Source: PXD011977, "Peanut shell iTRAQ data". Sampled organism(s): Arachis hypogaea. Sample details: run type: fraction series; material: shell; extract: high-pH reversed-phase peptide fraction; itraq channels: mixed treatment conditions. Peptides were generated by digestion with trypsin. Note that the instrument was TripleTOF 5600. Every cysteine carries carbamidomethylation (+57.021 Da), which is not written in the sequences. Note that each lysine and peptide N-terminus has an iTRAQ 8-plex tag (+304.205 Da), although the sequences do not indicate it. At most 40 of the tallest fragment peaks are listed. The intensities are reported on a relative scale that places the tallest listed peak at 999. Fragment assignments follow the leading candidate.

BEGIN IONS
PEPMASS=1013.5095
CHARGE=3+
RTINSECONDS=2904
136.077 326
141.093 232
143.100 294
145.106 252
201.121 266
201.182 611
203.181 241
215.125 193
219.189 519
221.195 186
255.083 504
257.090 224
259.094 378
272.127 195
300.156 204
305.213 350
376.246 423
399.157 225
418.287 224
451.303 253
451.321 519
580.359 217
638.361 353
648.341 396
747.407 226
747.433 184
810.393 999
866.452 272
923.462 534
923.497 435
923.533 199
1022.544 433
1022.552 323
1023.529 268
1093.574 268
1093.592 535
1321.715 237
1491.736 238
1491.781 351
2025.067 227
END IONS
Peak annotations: 300.156 = AVE internal; 305.213 = whole tag; 376.246 = b1; 451.321 = y1; 580.359 = y2; 810.393 = b5; 923.462 = b6; 1022.544 = b7; 1023.529 = y5; 1093.592 = b8; 1321.715 = b10; 1491.736 = y9
Sequence: AFDGDIVAVELLPQDQWQEEK - confident
Formula: C123[13C]14H212N32[15N]2O43 | Calculated mass: 3037.5858 Da | Error: -26.0 ppm | Intensity explained: 37% | Bonds covered: 10 of 20 | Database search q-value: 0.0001 | Measured neutral mass: 3037.507 Da